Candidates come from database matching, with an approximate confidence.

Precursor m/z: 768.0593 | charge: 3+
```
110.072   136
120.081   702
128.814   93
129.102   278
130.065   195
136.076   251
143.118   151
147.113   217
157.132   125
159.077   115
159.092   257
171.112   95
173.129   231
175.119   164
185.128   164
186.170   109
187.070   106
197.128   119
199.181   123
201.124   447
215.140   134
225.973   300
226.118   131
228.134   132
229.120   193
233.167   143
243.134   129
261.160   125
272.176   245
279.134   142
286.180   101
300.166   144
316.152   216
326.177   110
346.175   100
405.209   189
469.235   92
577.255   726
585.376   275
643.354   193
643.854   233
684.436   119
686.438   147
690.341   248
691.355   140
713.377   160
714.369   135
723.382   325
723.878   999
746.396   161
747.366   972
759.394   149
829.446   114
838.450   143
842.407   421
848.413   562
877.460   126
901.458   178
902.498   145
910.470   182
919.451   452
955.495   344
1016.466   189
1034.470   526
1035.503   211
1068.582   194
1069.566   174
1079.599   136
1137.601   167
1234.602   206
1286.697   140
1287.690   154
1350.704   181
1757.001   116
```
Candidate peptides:
- WLDAVQELLSLDATGLGDTER | firm, 99%
PTMs: none
Molecular formula: C100H160N26O36
Mass error: +3.1 ppm
Intensity explained: 38%
Backbone bonds with an ion: 12 of 20
Stretches of unproven order: W1-L2, D3-E7, S10-L11, G17-D18, T19-E20
Matched peaks: 159.09 is imm(W); 175.12 is y1; 228.13 is int GLG; 272.18 is a2; 300.17 is b2; 316.15 is int SLD; 405.21 is y3; 577.26 is y5; 690.34 is y6; 747.37 is y7; 842.41 is b7; 848.41 is y8; 919.45 is y9; 955.50 is b8; 1016.47 is y10-H2O; 1034.47 is y10; 1068.58 is b9; 1137.60 is b10-H2O; 1234.60 is y12

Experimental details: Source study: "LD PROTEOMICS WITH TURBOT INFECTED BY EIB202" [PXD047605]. The origin of the sample is Scophthalmus maximus. Recorded for this sample: material: liver lipid droplets; time: 48 hours post-injection; treatment: PBS injection (control). The proteins underwent trypsin digestion. Note that the data were acquired on Q Exactive HF with HCD fragmentation.